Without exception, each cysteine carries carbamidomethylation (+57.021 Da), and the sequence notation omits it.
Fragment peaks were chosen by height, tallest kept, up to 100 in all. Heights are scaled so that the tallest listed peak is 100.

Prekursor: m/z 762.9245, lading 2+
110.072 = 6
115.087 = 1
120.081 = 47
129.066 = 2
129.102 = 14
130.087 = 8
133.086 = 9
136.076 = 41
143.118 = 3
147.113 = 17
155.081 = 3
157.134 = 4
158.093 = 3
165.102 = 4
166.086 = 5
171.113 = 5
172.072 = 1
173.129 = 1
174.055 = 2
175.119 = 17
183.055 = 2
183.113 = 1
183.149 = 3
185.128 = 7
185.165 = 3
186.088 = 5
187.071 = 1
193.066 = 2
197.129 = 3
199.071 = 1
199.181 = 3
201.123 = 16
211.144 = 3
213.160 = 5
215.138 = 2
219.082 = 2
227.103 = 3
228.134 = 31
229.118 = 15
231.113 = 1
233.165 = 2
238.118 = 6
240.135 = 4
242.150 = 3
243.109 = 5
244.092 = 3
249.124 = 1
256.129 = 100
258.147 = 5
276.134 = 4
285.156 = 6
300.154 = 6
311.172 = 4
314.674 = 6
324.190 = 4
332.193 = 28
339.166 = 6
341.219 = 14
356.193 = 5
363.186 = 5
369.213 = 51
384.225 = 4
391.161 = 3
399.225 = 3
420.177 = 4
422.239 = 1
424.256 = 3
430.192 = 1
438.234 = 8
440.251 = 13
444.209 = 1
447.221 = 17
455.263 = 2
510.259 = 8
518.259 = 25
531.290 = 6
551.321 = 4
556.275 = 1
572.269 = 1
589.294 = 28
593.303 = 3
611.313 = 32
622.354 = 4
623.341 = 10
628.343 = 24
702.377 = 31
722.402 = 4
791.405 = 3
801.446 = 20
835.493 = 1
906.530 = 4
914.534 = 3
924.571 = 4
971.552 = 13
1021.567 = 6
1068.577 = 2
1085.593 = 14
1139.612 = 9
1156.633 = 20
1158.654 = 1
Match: [Formyl]-NLIANGLVLAADGQK, 90%
Modified residues: formylation on the N-terminus
Formula: C66H113N19O22
Order taken from the database: N1-L2, G13-Q14
Assigned peaks:
y1-18 129.102
y1-17 130.087
int(GL-28) 143.118
y1 147.113
int(IA-28) 157.134
int(AN-28) 158.093
int(GL) 171.113
int(NG) 172.072
int(IA) 185.128
int(LV-28) 185.165
int(AN) 186.088
int(AD) 187.071
int(LV) 213.160
a2 228.134
b2-18 238.118
int(ANG) 243.109
int(ADG) 244.092
b2 256.129
y2-17 258.147
int(NGL) 285.156
y3 332.193
a3 341.219
int(IANG) 356.193
b3 369.213
int(NGLV) 384.225
b4-18 422.239
y4-17 430.192
b4 440.251
y4 447.221
y5 518.259
y6-17 572.269
y6 589.294
b6-18 593.303
b6 611.313
y7 702.377
y8 801.446
y9 914.534
y10 971.552
y11-17 1068.577
y11 1085.593
y12-17 1139.612
y12 1156.633

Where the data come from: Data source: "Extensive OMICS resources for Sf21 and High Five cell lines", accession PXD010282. The study's record names Spodoptera frugiperda and Trichoplusia ni. The sample: strain: Sf21; material: cells; extract: tryptic peptides, high pH reversed-phase prefractionated; method: MaxQuant Andromeda peak list, HCD FTMS. Digestion enzyme: trypsin. Fragment peaks have been charge-reduced to 1+ wherever their charge could be determined.